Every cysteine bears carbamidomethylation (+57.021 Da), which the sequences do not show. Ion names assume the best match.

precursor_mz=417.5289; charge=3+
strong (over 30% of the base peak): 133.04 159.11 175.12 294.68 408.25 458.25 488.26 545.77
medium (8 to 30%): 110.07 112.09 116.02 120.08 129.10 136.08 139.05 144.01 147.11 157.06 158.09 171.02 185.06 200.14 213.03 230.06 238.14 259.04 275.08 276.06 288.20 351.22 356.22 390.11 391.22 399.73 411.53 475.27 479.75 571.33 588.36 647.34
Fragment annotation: immonium R-NH3 at 112.09, a(1) at 133.04, y(1)-NH3 at 158.09, y(1) at 175.12, y(4)++ at 238.14, int(CN) at 275.08, b(2) at 276.06, y(5)++ at 294.68, y(6)++ at 351.22, int(DCN) at 390.11, y(7)-NH3++ at 399.73, y(7)++ at 408.25, p-H2O+++ at 411.53, y(4)-NH3 at 458.25, y(4) at 475.27, y(8)-NH3++ at 479.75, y(8)++ at 488.26, y(9)++ at 545.77, y(5)-NH3 at 571.33, y(5) at 588.36
Possible sequences:
- CDCNILGSRR - 0.99
Modified residues: only the fixed ones
Chemical formula: C47H83N19O17S2
Intensity explained: 66%
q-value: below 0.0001
Protein: Laminin subunit beta-3 (LAMB3, Q13751)
Organism: Homo sapiens
Observed mass: 1249.565 Da

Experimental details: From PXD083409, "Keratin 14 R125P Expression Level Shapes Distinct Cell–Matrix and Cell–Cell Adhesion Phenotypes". The biological source of the sample is Homo sapiens. Sample details: material: integrin adhesion complexes from keratinocytes; time: 72 h culture; extract: DTBP-crosslinked integrin adhesion complex isolation, in-gel trypsin digestion. Proteolysis was carried out with trypsin. Instrument for these spectra: Q Exactive HF.